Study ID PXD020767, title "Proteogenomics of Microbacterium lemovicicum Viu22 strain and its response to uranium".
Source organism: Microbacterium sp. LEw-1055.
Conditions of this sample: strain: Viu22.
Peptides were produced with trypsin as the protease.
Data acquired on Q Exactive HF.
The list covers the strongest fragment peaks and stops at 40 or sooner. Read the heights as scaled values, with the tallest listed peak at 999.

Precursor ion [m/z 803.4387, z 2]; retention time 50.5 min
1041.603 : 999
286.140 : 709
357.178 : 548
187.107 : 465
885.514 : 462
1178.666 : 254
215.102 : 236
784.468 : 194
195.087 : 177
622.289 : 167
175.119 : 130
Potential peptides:
1. DVAAAHGVTPTQAVLR - firm, 99%
PTMs: none; Formula: C69H116N22O22; Monoisotopic mass: 1604.8635 Da; Precursor error: -0.4 ppm; Intensity explained: 100%; Bonds covered: 9 of 15; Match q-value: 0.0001; Neutral mass: 1604.863 Da; Residues whose order the peaks leave open: D1-V2, P10-L15
Peak labels:
175.119,y1
784.468,y7
885.514,y8
1041.603,y10
1178.666,y11
215.102,b2
286.140,b3
357.178,b4
622.289,b7
187.107,a2
195.087,int. HG